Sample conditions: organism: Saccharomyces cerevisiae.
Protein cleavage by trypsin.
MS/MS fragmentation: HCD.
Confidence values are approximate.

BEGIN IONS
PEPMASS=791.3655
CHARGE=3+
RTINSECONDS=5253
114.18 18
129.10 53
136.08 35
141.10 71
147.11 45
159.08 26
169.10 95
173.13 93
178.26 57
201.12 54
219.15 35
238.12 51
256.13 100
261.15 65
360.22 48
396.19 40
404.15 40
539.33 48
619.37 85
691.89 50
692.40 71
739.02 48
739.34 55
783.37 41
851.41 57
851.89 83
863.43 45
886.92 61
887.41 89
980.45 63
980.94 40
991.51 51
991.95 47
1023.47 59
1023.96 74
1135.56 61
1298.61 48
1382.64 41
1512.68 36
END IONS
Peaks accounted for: [(147.11, "y1"), (261.15, "y2"), (360.22, "y3"), (991.51, "y8"), (1135.56, "y10"), (1298.61, "y11"), (886.92, "y16^2+"), (1023.47, "y18^2+"), (159.08, "b2"), (256.13, "b3"), (129.10, "y1-18"), (238.12, "b3-18"), (396.19, "b5-18"), (136.08, "Y immonium")]
First choice: GTPASWASMNAYSGHSFIM(ox)VNK, 0.90
Molecular formula: C104H154N28O32S2
Explained intensity: 34%
Backbone bonds with an ion: 10 of 21
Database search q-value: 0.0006
Residues the ladder does not order: G1-T2, S5-W6, A7-A11, S13-G14, H15-M19